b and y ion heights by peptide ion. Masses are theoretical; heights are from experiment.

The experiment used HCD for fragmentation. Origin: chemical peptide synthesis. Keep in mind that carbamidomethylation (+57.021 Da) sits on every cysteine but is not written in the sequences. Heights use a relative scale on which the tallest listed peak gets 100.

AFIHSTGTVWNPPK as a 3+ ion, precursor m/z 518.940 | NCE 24
    641.341 100.00 y5
    341.218 64.99 y3
    815.405 34.01 b8
    455.261 30.00 y4
    740.409 20.00 y6
    321.174 17.00 y5^2
    668.854 16.00 y12^2
    370.708 15.00 y6^2
    914.473 15.00 b9
    714.357 9.00 b7
    219.113 8.00 b2
    244.166 6.00 y2
    408.206 6.00 b8^2
    742.388 6.00 y13^2
    469.256 4.00 b4
    550.780 4.00 b10^2
    612.312 4.00 y11^2
    457.740 3.00 b9^2
    556.288 3.00 b5
    607.801 3.00 b11^2
    657.336 3.00 b6
    1086.558 3.00 y10
    147.113 2.00 y1
    421.232 2.00 y7^2
    841.457 2.00 y7
    898.478 2.00 y8
    1100.552 2.00 b10
    228.134 1.00 y4^2

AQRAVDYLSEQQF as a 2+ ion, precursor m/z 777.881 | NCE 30
    917.484 100.00 b8
    1133.559 72.02 b10
    1261.617 60.99 b11
    641.337 58.01 b6
    804.400 47.00 b7
    1004.516 39.99 b9
    294.145 32.01 y2
    526.310 27.00 b5
    695.341 17.00 b12^2
    166.086 14.00 y1
    459.246 14.00 b8^2
    422.203 9.00 y3
    356.204 8.00 b3
    502.762 8.00 b9^2
    631.312 8.00 b11^2
    402.704 6.00 b7^2
    638.278 6.00 y5
    567.283 4.00 b10^2

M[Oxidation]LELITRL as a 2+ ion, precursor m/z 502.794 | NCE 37
    744.461 100.00 y6
    502.335 87.01 y4
    615.419 73.00 y5
    389.251 43.99 y3
    261.127 29.00 b2
    390.169 25.00 b3
    857.545 20.00 y7
    288.203 6.00 y2
    132.102 3.00 y1
    503.253 3.00 b4

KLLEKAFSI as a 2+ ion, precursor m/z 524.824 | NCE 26
    807.461 100.00 y7
    920.545 66.64 y8
    219.134 56.67 y2
    242.186 31.65 b2
    694.377 31.65 y6
    830.513 30.00 b7
    459.276 28.34 b8^2
    565.334 21.66 y5
    484.313 18.33 b4
    132.102 15.00 y1
    355.270 15.00 b3
    415.760 15.00 b7^2
    683.445 11.67 b6
    612.408 10.00 b5
    917.545 10.00 b8
    366.202 8.33 y3

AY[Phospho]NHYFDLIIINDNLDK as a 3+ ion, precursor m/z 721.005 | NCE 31
    831.421 100.00 y7
    1104.419 99.02 b8
    944.505 89.99 y8
    718.337 85.99 y6
    991.335 72.02 b7
    1217.503 50.98 b9
    496.171 25.00 b7^2
    729.239 20.00 b5
    489.267 18.99 y4
    552.713 16.00 b8^2
    566.176 16.00 b4
    604.294 16.00 y5
    147.113 15.00 y1
    1330.587 13.00 b10
    876.308 12.00 b6
    1057.589 10.00 y9
    262.140 6.00 y2
    416.214 4.00 y7^2
    609.255 3.00 b9^2

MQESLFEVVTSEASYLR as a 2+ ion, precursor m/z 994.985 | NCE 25
    1025.526 100.00 y9
    926.458 83.64 y8
    1400.706 63.62 y12
    1124.595 49.10 y10
    1253.637 47.27 y11
    825.410 32.74 y7
    964.444 27.27 b8
    260.106 23.63 b2
    1729.864 23.63 y15
    1063.513 21.81 b9
    1600.822 21.81 y14
    589.265 20.00 b5
    288.203 18.18 y2
    389.149 18.18 b3
    538.298 16.37 y4
    738.378 16.37 y6
    175.119 14.55 y1
    476.181 14.55 b4
    609.336 12.73 y5
    1513.790 12.73 y13

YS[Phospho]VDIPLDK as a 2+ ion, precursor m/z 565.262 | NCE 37
    472.277 100.00 y4
    262.140 29.00 y2
    585.361 16.00 y5
    700.388 12.00 y6
    147.113 11.00 y1
    375.224 8.00 y3
    331.069 4.00 b2
    799.456 3.00 y7
    545.164 1.00 b4

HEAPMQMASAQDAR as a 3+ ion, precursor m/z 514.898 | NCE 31
    647.311 100.00 y6
    694.298 83.01 b6
    718.348 64.99 y7
    566.239 56.98 b5
    246.156 47.00 y2
    338.146 39.99 b3
    849.388 36.01 y8
    560.279 30.00 y5
    435.199 28.00 b4
    489.242 23.00 y4
    347.652 21.00 b6^2
    267.109 16.00 b2
    825.338 13.00 b7
    361.183 11.00 y3
    175.119 8.00 y1
    283.623 8.00 b5^2
    218.103 6.00 b4^2
    413.173 6.00 b7^2
    977.447 3.00 y9
    245.124 2.00 y4^2
    280.643 2.00 y5^2
    324.159 2.00 y6^2
    896.375 2.00 b8
    359.678 1.00 y7^2
    448.691 1.00 b8^2

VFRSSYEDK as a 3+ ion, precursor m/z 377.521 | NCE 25
    516.243 100.00 y8^2
    262.140 10.00 y2
    442.709 10.00 y7^2
    147.113 5.00 y1
    391.182 2.00 y3
    554.246 2.00 y4
    577.309 2.00 b5